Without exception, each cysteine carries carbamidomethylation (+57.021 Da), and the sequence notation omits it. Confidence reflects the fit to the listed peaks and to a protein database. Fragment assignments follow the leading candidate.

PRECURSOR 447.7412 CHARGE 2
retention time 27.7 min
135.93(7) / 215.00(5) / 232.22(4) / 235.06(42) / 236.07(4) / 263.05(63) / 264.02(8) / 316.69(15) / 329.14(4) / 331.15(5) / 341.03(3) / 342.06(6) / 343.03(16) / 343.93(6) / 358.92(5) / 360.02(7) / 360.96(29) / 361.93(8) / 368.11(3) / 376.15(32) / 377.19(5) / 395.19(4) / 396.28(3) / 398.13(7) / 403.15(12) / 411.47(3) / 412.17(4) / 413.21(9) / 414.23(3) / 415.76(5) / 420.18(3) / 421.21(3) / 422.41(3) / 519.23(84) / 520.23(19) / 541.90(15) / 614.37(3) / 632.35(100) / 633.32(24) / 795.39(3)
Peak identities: 519.23 is y4 | 632.35 is y5 | 316.69 is y5 2+ | 795.39 is y6 | 398.13 is y6 2+ | 263.05 is b2 | 376.15 is b3 | 235.06 is a2 | 135.93 is Imm-Y | 377.19 is b3 M+1 | 520.23 is y4 M+1 | 633.32 is y5 M+1
Top candidate: VYLPQM(ox)K 90%; alternatively VYLP(ox)QMK 10%
These differ only in where the modification sits.
Chemical formula: C41H67N9O11S | Calculated monoisotopic mass: 893.4681 Da | Mass error: -0.3 ppm | Explained intensity: 69% | Precursor neutral mass: 893.468 Da

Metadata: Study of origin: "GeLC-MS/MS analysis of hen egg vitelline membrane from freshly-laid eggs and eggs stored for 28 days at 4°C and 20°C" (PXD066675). Origin (species): Gallus gallus. Sample conditions: strain: Lohmann Tradition laying hens; material: egg vitelline membrane; time: 28 days storage; treatment: storage at 20 °C. Proteolytic enzyme: trypsin. Measurements were performed with LTQ Orbitrap Velos as the instrument. Fragments were measured at unit resolution, so match them within 0.5 m/z.